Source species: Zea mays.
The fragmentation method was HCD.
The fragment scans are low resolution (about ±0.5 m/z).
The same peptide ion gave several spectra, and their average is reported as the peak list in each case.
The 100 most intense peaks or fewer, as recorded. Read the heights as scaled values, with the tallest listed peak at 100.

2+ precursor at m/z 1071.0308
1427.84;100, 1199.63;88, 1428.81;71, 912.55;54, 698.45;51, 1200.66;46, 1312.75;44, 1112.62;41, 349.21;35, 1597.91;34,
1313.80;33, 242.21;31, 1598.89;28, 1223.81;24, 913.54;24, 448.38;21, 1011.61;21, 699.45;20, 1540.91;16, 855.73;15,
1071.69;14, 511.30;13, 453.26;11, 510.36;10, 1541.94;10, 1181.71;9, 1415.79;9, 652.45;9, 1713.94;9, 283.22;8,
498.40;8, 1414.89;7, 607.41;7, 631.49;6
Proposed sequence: GMLQNGIDLSTVDVSYVSSR
P(correct): 99%
Modifications: none
Share of listed intensity explained: 81%
Bond coverage: 11 of 19
Order taken from the database: G1-N5, D13-V14, S15-Y16, S18-R20
Peak labels:
y13 1427.84
y11 1199.63
y13 isotope 1428.81
y8 912.55
y6 698.45
y11 isotope 1200.66
y12 1312.75
y10 1112.62
y3 349.21
y15 1597.91
y12 isotope 1313.80
y15 isotope 1598.89
y8 isotope 913.54
y4 448.38
y9 1011.61
y6 isotope 699.45
y14 1540.91
y14 isotope 1541.94
y11-H2O 1181.71
a14 1415.79